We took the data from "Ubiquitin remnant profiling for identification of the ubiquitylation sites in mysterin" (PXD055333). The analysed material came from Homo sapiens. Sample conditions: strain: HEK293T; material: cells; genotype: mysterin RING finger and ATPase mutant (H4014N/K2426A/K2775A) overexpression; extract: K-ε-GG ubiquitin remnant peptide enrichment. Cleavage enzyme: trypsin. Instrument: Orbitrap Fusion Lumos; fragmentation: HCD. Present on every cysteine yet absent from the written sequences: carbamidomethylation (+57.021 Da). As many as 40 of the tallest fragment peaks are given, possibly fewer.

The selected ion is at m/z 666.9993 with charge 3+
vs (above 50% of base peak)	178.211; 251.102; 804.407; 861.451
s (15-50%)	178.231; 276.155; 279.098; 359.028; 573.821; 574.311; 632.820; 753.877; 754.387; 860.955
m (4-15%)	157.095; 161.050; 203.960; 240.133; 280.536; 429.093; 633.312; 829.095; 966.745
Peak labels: a2 251.102, y2 276.155, b2 279.098, y11++ 632.820, y12++ 753.877, y13++ 804.407, y14++ 860.955, y14++ isotope 861.451
Peptide matches: {"DYITK(gg)ASSMREDLVEK": "90%"}
Chemical formula: C84H139N23O31S
Precursor mass error: +1.6 ppm
Explained intensity: 55%
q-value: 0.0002
Organism: Homo sapiens